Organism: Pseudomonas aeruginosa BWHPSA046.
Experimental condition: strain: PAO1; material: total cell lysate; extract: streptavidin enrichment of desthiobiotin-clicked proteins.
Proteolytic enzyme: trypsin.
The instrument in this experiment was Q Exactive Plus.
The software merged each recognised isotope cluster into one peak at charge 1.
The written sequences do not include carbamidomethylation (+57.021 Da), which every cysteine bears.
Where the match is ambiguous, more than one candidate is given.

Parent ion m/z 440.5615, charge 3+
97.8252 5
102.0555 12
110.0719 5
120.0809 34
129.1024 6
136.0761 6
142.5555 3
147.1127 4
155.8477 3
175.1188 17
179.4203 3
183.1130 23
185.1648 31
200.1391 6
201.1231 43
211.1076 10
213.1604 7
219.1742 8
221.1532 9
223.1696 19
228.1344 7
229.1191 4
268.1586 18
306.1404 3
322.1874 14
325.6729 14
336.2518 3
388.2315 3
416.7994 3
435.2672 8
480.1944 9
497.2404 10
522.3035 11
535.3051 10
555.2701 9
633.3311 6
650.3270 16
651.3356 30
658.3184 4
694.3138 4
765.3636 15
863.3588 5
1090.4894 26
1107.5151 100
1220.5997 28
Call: VINLDDDFGRR (high, 99%)
Elemental formula: C56H90N18O19
Theoretical neutral mass: 1318.6630 Da
Precursor mass error: -0.2 ppm
Intensity explained: 61%
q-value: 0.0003
Protein: UDP-N-acetylmuramoyl-L-alanyl-D-glutamate--2,6-diaminopimelate ligase (murE, Q59650)
Order not fixed by the main ion series: L4-D5, F8-R10
Peak assignments: y1 (175.1188) | y4 (535.3051) | y4^2 (268.1586) | y5^2 (325.6729) | y6 (765.3636) | y8^2 (497.2404) | y9 (1107.5151) | y10 (1220.5997) | b2 (213.1604) | y7-NH3 (863.3588) | y9-NH3 (1090.4894) | a2 (185.1648) | int IN-CO (200.1391) | int LD-CO (201.1231) | int IN (228.1344) | int LD (229.1191) | immonium F (120.0809)